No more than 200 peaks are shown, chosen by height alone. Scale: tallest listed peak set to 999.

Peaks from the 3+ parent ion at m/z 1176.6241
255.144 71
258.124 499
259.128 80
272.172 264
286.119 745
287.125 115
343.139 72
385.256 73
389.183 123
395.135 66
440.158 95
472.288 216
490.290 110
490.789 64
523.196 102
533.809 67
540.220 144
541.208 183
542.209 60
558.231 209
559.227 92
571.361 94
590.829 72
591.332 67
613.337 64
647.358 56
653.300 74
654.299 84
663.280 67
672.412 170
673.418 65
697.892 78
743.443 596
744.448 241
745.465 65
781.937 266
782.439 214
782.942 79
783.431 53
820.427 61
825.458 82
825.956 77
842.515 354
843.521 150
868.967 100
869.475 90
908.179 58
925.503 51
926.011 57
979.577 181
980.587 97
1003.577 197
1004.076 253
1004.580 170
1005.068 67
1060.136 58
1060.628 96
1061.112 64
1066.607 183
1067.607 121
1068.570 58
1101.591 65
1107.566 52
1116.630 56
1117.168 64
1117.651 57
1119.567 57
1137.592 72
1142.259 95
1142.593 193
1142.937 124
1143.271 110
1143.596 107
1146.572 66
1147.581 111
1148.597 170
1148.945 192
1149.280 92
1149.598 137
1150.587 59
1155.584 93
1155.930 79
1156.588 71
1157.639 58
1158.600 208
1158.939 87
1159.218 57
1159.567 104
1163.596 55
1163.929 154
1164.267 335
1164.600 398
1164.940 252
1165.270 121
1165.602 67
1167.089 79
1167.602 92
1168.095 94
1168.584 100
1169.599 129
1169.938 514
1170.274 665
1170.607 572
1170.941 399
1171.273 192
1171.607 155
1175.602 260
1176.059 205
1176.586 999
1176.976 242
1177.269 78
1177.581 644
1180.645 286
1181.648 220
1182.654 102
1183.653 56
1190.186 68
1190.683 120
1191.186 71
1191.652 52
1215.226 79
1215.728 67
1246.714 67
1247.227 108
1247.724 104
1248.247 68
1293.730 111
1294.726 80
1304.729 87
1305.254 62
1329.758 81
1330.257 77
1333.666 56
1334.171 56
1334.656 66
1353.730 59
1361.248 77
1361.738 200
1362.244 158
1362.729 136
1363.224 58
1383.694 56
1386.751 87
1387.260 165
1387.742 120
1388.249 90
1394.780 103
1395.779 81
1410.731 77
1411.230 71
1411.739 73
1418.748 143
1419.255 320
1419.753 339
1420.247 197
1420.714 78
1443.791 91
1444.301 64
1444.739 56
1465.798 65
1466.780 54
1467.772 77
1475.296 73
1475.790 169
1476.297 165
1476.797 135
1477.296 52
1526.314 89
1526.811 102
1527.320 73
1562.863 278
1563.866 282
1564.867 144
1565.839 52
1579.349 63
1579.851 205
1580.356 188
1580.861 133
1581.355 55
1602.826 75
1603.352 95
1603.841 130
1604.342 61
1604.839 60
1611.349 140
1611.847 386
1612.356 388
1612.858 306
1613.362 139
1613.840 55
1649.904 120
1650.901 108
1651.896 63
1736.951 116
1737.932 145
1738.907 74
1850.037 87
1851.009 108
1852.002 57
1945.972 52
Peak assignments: none made
First choice: not identified

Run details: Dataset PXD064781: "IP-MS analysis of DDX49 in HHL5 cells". The biological material was derived from Homo sapiens. The sample: strain: HHL5; material: hepatocyte cell line cells; treatment: oleic acid/palmitic acid; time: 24 h; extract: anti-Flag immunoprecipitation, SDS-PAGE lane. Protein digestion was performed with trypsin. For these measurements the instrument was Orbitrap Exploris 480 and fragmentation was done by HCD.